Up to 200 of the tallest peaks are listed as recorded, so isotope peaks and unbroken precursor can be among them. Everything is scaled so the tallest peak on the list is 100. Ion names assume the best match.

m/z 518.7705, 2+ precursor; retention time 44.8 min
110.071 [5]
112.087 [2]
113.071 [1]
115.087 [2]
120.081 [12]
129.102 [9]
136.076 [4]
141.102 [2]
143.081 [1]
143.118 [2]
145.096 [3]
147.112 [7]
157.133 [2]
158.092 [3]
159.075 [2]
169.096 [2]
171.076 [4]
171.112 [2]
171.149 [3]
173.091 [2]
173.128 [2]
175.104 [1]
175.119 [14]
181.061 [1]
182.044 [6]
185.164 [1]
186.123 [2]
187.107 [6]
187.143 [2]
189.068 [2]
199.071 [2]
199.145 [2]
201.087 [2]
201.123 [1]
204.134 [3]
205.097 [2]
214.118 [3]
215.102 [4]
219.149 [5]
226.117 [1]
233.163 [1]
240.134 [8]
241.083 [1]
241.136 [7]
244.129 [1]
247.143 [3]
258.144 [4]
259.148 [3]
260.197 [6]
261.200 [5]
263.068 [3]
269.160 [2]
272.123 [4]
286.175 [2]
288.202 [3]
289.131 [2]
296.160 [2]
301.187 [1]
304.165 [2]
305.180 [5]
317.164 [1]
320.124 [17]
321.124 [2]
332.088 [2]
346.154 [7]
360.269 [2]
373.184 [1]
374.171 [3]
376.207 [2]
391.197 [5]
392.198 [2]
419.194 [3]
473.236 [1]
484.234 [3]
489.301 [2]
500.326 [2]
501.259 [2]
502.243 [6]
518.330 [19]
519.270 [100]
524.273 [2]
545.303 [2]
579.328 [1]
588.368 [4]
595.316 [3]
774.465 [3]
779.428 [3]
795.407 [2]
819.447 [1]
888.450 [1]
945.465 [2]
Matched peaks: y1-H2O (129.10), y1 (147.11), y2-H2O (186.12), y2-NH3 (187.11), b2-CH4SO (199.07), y2 (204.13), b2 (263.07), y6-NH3²⁺ (286.18), y3 (305.18), b3-H2O (332.09), b5-CH4SO (484.23), y5 (489.30), y6 (588.37), y8 (774.47)
Suggested sequence: DM(+15.99)SVVALTGK (confidence 0.90)
Elemental formula: C43H77N11O16S; Share of listed intensity explained: 13%; Bond coverage: 6 of 9; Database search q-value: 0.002; Protein match: Phosphoheptose isomerase (yraO, Q1LHS5); Residues: 137-146; Organism: Cupriavidus metallidurans; Order not fixed by the main ion series: D1-M2, S3-V4, A6-L7

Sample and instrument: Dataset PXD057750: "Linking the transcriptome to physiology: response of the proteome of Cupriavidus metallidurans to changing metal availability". The specimen is from Cupriavidus metallidurans CH34. The proteins underwent trypsin digestion. The spectra come from Orbitrap Exploris 480, and fragmentation was by HCD.